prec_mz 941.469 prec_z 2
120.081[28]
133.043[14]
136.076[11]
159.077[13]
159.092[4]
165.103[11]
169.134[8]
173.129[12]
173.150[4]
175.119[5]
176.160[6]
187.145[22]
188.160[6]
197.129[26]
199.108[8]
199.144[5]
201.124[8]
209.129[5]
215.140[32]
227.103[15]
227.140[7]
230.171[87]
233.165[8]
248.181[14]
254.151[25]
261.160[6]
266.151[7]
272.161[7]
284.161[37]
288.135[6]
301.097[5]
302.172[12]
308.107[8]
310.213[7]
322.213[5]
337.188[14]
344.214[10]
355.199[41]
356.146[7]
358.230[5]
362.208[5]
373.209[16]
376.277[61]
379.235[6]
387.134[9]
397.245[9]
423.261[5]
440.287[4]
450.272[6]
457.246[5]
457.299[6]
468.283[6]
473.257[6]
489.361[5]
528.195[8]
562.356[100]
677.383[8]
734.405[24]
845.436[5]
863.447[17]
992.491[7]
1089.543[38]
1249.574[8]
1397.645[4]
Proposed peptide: ASLTLFC[Carbamidomethyl]PEEGDWK[TMT6plex]
Est. probability: 99%
Matched intensity: 79%; Protein: Microtubule-associated protein 1B (Map1b, P14873); Residues the ladder does not order: A1-S2, L5-F6
Peak identities:
| m/z | ion |
|---|---|
| 120.081 | imm. F |
| 133.043 | imm. C(cam) |
| 159.077 | b2 |
| 159.092 | imm. W |
| 173.129 | SL-28 internal |
| 187.145 | LT-28 internal |
| 197.129 | LT-18 internal |
| 199.108 | PE-28 internal |
| 201.124 | SL internal |
| 215.140 | LT internal |
| 227.103 | PE internal |
| 230.171 | intact tag |
| 233.165 | LF-28 internal |
| 254.151 | b3-18 |
| 261.160 | LF internal |
| 272.161 | b3 |
| 284.161 | SLT-18 internal |
| 302.172 | SLT internal |
| 308.107 | FC[Carbamidomethyl] internal |
| 355.199 | b4-18 |
| 356.146 | PEE internal |
| 362.208 | TLF internal |
| 373.209 | b4 |
| 376.277 | y1 |
| 387.134 | C[Carbamidomethyl]PE internal |
| 468.283 | b5-18 |
| 528.195 | PEEGD internal |
| 562.356 | y2 |
| 677.383 | y3 |
| 734.405 | y4 |
| 845.436 | y5-18 |
| 863.447 | y5 |
| 992.491 | y6 |
| 1089.543 | y7 |
| 1249.574 | y8 |

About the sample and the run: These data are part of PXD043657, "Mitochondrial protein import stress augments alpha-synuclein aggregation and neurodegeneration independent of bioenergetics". The sample was obtained from Mus musculus. Sample conditions: material: spinal cord, Triton X-100 insoluble fraction; extract: 0.5% Triton X-100 insoluble fraction. The proteins had been digested by trypsin. The mass spectrometer used for acquisition was Orbitrap Fusion Lumos.